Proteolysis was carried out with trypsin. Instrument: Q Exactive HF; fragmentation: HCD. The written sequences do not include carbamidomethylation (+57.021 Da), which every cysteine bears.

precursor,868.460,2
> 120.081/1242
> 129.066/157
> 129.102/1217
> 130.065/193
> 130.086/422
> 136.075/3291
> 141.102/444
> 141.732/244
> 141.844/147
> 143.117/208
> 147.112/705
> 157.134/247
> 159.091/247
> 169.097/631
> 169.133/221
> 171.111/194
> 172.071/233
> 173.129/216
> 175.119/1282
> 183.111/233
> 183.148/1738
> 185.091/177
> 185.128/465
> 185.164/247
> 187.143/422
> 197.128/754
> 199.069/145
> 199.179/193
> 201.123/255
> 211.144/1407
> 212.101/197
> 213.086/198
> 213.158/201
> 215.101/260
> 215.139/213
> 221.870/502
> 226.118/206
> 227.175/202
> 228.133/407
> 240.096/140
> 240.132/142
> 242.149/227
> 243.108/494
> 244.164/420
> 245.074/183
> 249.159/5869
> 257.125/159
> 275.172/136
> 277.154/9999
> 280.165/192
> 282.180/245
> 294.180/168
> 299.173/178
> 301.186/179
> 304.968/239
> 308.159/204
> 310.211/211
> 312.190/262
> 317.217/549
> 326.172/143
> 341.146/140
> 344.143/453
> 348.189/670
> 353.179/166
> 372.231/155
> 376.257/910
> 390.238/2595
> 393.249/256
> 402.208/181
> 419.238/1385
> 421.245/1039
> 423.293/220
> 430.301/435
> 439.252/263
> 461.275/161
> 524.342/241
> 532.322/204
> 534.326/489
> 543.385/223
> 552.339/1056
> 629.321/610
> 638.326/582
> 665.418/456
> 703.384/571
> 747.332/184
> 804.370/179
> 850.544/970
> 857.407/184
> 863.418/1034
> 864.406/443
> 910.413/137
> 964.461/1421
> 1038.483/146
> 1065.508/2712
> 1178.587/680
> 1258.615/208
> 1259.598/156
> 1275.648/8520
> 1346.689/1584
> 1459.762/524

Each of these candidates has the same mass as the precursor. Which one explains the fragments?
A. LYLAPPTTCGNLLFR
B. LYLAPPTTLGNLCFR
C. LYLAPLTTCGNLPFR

Candidate C.

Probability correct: 99%
Fragment annotation:
| m/z | ion |
|---|---|
| 120.081 | Imm-F |
| 136.075 | Imm-Y |
| 141.102 | AP-28 internal |
| 157.134 | LA-28 internal |
| 169.097 | AP internal |
| 172.071 | GN internal |
| 175.119 | y1 |
| 183.148 | PL-28 internal |
| 185.128 | LA internal |
| 187.143 | LT-28 internal |
| 197.128 | LT-18 internal |
| 211.144 | PL internal |
| 215.139 | LT internal |
| 228.133 | NL internal |
| 249.159 | a2 |
| 277.154 | b2 |
| 282.180 | LAP internal |
| 294.180 | PLT-18 internal |
| 312.190 | PLT internal |
| 348.189 | YLA internal |
| 372.231 | b3-18 |
| 390.238 | b3 |
| 402.208 | y3-17 |
| 419.238 | y3 |
| 461.275 | b4 |
| 532.322 | y4 |
| 629.321 | y11-18^2 |
| 638.326 | y11^2 |
| 703.384 | y6 |
| 863.418 | y7 |
| 964.461 | y8 |
| 1065.508 | y9 |
| 1178.587 | y10 |
| 1258.615 | y11-17 |
| 1275.648 | y11 |
| 1346.689 | y12 |
| 1459.762 | y13 |